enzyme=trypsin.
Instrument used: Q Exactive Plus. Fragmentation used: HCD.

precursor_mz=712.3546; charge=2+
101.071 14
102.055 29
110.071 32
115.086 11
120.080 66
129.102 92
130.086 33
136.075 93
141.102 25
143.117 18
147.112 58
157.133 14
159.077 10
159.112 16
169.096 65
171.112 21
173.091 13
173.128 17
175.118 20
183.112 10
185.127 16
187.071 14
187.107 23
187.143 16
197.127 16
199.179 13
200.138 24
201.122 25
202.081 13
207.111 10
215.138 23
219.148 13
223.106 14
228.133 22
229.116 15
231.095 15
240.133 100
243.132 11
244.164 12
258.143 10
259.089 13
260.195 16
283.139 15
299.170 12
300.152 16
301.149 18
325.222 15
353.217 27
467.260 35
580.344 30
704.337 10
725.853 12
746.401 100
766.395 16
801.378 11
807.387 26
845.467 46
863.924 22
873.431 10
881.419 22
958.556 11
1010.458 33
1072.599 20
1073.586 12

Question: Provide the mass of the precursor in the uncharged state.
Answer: Using (m/z − 1.00728) × 2, the mass is 1422.695 Da.

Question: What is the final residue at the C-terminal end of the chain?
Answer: K, that is, lysine.

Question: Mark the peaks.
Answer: 136.075 is immonium Y, 129.102 is y1-H2O+, 169.096 is b2-H2O+, 147.112 is y1+, 130.086 is y1-NH3+, 1010.458 is y8+, 102.055 is immonium E, 187.107 is b2+, 881.419 is y7+, 301.149 is b3+, 766.395 is y6+, 260.195 is y2+, 159.112 is a2+, 283.139 is b3-H2O+

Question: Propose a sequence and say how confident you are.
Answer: VSNLEN[+0.9840]YDEVLK, 99%

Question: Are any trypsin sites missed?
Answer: No, none.

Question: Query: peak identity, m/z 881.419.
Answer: The ion y7+ accounts for m/z 881.419: the last 7 residues (NYDEVLK), charge 1+.

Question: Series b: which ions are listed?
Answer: b2 and b3.